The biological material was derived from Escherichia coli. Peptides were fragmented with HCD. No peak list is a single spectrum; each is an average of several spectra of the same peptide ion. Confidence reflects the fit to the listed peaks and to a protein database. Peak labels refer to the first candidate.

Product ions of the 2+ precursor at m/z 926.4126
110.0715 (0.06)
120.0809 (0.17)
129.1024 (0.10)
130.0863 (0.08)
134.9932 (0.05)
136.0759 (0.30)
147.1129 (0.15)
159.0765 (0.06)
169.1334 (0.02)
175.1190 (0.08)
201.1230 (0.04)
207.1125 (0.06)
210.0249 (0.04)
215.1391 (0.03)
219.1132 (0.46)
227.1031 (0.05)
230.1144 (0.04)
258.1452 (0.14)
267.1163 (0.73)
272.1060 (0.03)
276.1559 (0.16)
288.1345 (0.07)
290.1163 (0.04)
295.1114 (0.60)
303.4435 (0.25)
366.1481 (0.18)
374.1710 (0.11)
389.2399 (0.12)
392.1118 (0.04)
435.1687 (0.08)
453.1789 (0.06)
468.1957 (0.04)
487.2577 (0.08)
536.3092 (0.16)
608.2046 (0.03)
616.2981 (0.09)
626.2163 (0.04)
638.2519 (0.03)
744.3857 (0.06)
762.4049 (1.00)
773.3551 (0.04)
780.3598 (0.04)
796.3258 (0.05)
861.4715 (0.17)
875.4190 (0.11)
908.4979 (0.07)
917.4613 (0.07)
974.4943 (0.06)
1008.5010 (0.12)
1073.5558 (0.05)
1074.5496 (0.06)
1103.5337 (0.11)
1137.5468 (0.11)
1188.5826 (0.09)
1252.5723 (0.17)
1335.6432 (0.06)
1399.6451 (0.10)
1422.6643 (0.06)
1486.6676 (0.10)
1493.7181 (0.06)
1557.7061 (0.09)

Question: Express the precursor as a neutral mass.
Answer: With 1.00728 as the proton mass, (m/z − 1.00728) × 2 = 1850.811 Da.

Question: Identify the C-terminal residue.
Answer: Lysine [K].

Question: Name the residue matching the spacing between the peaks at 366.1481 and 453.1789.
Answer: For a gap of 87.0308, the match is serine (S), with residue mass 87.0320.

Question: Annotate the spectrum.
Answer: 120.0809 -> immonium F | 129.1024 -> y(1)-H2O | 130.0863 -> y(1)-NH3 | 136.0759 -> immonium Y | 147.1129 -> y(1) | 159.0765 -> internal AS | 227.1031 -> internal PE | 258.1452 -> y(2)-H2O | 267.1163 -> a(2) | 272.1060 -> internal MAS-H2O | 276.1559 -> y(2) | 290.1163 -> internal MAS | 295.1114 -> b(2) | 366.1481 -> b(3) | 374.1710 -> internal PEF | 389.2399 -> y(3) | 392.1118 -> internal DEM[+15.9949] | 435.1687 -> b(4)-H2O | 453.1789 -> b(4) | 487.2577 -> internal PEFI | 536.3092 -> y(4) | 616.2981 -> internal PEFIE | 744.3857 -> y(6)-H2O | 762.4049 -> y(6) | 861.4715 -> y(7) | 1008.5010 -> y(8) | 1073.5558 -> y(9)-CH4SO | 1074.5496 -> y(9)-CH4SO iso1 | 1137.5468 -> y(9) | 1188.5826 -> y(10)-CH4SO | 1252.5723 -> y(10) | 1335.6432 -> y(11)-CH4SO | 1399.6451 -> y(11) | 1422.6643 -> y(12)-CH4SO | 1486.6676 -> y(12) | 1493.7181 -> y(13)-CH4SO | 1557.7061 -> y(13)

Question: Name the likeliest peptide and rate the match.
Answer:
- YMASFDEM[+15.9949]VPEFIEK, very strong, 99%

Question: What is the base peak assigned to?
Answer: It is y(6) at m/z 762.4049: the last 6 residues (PEFIEK), charge 1+.

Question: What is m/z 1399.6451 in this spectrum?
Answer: m/z 1399.6451 is labelled y(11), which refers to the last 11 residues (FDEMVPEFIEK), charge 1+.

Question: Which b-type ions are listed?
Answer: b2, b3 and b4.

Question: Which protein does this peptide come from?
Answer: Putative uncharacterized protein ExoD (exoD, P75717), residues 56 to 70.